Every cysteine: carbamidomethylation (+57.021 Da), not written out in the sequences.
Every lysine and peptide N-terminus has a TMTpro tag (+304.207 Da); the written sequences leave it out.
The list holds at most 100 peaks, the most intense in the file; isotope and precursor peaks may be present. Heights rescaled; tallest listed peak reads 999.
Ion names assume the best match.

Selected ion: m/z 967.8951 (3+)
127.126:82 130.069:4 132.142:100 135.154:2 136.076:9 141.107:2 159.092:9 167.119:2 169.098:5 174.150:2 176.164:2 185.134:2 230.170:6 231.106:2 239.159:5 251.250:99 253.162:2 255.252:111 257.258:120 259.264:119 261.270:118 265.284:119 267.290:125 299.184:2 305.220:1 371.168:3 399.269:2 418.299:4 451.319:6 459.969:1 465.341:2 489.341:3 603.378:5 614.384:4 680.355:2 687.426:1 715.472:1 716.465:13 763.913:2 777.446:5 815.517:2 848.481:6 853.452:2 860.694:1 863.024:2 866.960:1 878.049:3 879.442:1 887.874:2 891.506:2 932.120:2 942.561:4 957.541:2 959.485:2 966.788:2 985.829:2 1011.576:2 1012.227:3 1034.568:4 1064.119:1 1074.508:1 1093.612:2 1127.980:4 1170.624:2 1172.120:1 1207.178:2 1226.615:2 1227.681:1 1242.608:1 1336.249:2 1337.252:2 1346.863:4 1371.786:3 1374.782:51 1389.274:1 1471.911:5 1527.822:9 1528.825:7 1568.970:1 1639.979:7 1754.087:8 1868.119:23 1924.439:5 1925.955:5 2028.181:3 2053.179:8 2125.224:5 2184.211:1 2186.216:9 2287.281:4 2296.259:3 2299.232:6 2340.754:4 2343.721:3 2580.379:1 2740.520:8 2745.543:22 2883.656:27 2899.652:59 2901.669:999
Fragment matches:
m/z 451.319: y1
m/z 614.384: y2
m/z 777.446: y3
m/z 848.481: y4
m/z 1034.568: y5
m/z 1527.822: y10
m/z 2186.216: y13
m/z 1093.612: y13(2+)
m/z 1207.178: y15(2+)
m/z 418.299: b1
m/z 489.341: b2
m/z 603.378: b3
m/z 716.465: b4
m/z 942.561: b6
m/z 1471.911: b8
m/z 1568.970: b9
m/z 1639.979: b10
m/z 1868.119: b12
m/z 2125.224: b14
m/z 299.184: y2-17(2+)
m/z 2901.669: p
m/z 136.076: imm. Y
m/z 159.092: imm. W
m/z 127.126: reporter ion
m/z 132.142: reporter ion
m/z 135.154: reporter ion
m/z 1528.825: y10 M+1
Leading candidate: LANLPEKPPAIDWAYYK (60%) / another sequence or form (40%)

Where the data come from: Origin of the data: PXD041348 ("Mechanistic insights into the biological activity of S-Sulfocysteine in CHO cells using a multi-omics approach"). This one is from Cricetulus griseus. Sample conditions: run type: fraction series; strain: CHO-K1 GS; material: cells; extract: tryptic peptides, high pH reversed-phase fraction; fraction: fraction 4. The sample was digested using trypsin. The instrument in this experiment was timsTOF Pro.